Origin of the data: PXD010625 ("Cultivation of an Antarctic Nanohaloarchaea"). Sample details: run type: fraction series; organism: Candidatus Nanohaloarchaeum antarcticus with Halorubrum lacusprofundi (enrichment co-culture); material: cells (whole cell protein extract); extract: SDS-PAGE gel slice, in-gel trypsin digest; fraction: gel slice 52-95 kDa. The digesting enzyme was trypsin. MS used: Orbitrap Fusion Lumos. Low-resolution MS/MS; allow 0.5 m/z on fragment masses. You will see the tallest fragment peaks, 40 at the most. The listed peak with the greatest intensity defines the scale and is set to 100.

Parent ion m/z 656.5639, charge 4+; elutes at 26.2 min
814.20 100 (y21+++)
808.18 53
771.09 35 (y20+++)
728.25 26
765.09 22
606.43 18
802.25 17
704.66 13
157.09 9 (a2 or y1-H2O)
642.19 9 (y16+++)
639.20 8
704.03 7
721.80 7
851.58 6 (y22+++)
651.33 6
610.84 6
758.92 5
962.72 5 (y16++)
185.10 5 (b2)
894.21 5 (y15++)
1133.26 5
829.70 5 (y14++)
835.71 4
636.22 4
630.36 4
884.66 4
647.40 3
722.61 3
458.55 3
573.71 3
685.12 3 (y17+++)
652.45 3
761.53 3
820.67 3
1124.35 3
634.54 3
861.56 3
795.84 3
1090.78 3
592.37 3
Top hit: ALEEAGEHEQAEEVADRADEIRR
Confidence: confident
Could also be: none
Theoretical neutral mass: 2622.2270 Da
Intensity explained: 42%
Bond coverage: 7 of 22